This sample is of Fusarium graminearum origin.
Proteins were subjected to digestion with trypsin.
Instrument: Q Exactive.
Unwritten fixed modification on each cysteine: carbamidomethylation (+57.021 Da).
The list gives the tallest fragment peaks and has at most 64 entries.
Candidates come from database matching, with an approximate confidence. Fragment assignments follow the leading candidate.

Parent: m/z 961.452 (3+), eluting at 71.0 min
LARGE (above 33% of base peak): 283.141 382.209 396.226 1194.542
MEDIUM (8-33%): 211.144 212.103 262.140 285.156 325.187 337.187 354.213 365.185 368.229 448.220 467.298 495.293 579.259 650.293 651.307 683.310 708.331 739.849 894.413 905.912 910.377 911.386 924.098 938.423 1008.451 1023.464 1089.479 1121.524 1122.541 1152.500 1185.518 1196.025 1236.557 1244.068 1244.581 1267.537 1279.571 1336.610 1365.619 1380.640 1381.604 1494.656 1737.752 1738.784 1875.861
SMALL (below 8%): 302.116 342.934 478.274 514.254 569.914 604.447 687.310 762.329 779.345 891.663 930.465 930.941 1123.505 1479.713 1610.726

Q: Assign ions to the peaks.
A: 262.140 [y2+ +DK], 448.220 [y3+ +W], 579.259 [y4+ +M], 650.293 [y5+ +A], 779.345 [y6+ +E], 910.377 [y7+ +M], 1023.464 [y8+ +L], 1152.500 [y9+ +E], 1267.537 [y10+ +D], 1380.640 [y11+ +I], 1494.656 [y12+ +N], 1737.752 [y14+ +GW], 1089.479 [y18++], 1194.542 [y20++ +PI], 1244.068 [y21++ +V], 1279.571 [y22++ +A], 1336.610 [y23++ +N], 211.144 [b2+ +IP], 325.187 [b3+ +N], 396.226 [b4+ +A], 495.293 [b5+ +V], 930.465 [b17++], 1185.518 [y20-H2O++], 478.274 [b5-NH3+], 368.229 [a4+], 467.298 [a5+], 212.103 [int PN], 283.141 [int PNA], 285.156 [int NAV], 302.116 [int WD], 382.209 [int PNAV], 514.254 [int PISSE], 651.307 [int PISSEH]

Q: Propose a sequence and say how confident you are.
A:
- IPNAVPISSEHGWNIDELMEAMWDK: 99%

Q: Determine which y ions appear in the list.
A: y2, y3, y4, y5, y6, y7, y8, y9, y10, y11, y12, y14, y18, y20, y21, y22 and y23.

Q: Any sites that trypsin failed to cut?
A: Missed sites: 0.